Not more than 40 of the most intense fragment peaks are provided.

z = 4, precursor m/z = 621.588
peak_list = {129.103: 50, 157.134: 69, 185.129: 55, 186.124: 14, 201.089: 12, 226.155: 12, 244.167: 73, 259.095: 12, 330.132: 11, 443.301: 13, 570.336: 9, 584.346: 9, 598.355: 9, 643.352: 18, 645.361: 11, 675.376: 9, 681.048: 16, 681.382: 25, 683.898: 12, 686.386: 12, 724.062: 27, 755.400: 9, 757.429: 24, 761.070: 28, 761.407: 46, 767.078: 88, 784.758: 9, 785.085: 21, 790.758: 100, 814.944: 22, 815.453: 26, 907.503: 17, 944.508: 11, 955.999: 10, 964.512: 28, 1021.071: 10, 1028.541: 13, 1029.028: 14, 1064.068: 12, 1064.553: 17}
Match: LAEELNGKDFGGRPLTVNEAKPK
Estimated confidence: high, 99%
Elemental formula: C109H179N31O35
Explained intensity: 71%
Cleavages seen: 12 of 22
Protein's organism: Acididesulfobacillus acetoxydans
Observed mass: 2482.323 Da
Stretches of unproven order: G7-K8, G11-V17, N18-E19, A20-K21, P22-K23
Annotated peaks:
- 129.103: y1-H2O
- 157.134: a2
- 185.129: b2
- 186.124: internal GK
- 201.089: internal AE
- 226.155: y2-H2O
- 244.167: y2
- 259.095: internal EE
- 330.132: internal AEE
- 443.301: y4
- 643.352: y18^3+
- 681.048: y19^3+
- 681.382: y19^3+ isotope
- 683.898: y13^2+
- 686.386: y6
- 724.062: y20^3+
- 757.429: y14^2+
- 767.078: y21^3+
- 790.758: y22^3+
- 814.944: y15^2+
- 907.503: y17^2+
- 1021.071: y19^2+

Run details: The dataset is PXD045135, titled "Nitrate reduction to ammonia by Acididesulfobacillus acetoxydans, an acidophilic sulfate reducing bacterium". organism=Acididesulfobacillus acetoxydans. Sample details: strain: DSM 29876; material: cells; medium: anoxic basal medium with glycerol and yeast extract; time: mid-exponential phase; treatment: nitrate as electron acceptor (20 mM nitrate). Protease for the digest: trypsin. Peptides were fragmented with HCD and the spectra were recorded on Orbitrap Exploris 480.